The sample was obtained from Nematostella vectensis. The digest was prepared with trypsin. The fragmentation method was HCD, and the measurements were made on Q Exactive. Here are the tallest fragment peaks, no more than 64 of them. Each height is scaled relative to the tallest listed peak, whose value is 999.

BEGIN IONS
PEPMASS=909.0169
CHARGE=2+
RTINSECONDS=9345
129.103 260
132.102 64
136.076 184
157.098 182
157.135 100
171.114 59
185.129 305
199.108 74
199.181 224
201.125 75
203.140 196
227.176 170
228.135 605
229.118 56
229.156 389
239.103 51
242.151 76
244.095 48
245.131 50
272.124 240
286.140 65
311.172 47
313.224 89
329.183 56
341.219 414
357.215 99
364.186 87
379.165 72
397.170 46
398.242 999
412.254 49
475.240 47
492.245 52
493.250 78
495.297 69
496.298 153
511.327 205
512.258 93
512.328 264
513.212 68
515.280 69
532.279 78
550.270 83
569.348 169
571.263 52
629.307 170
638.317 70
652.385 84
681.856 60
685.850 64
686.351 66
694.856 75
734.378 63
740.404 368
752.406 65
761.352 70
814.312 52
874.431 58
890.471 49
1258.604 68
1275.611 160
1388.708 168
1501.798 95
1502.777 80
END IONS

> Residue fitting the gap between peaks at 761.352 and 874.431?
The difference is 113.079, which corresponds to leucine or isoleucine (L/I), residue mass 113.084.

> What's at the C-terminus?
L/I = leucine or isoleucine.

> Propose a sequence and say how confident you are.
VGDLFNDLKDGTILIAL
Estimated probability: 99%

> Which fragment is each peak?
y2-H2O: 185.129
a2: 129.103
b3: 272.124
y2: 203.140
b2: 157.098
b12-H2O²⁺: 629.307
b13: 1388.708
internal DLK: 357.215
b14: 1501.798
b10-H2O²⁺: 550.270
b5: 532.279
b9-NH3²⁺: 493.250
b13²⁺: 694.856
b7: 761.352
b12²⁺: 638.317
b12-NH3: 1258.604
b13-NH3²⁺: 686.351
internal GDL: 286.140
y1: 132.102
b13-H2O²⁺: 685.850
b8: 874.431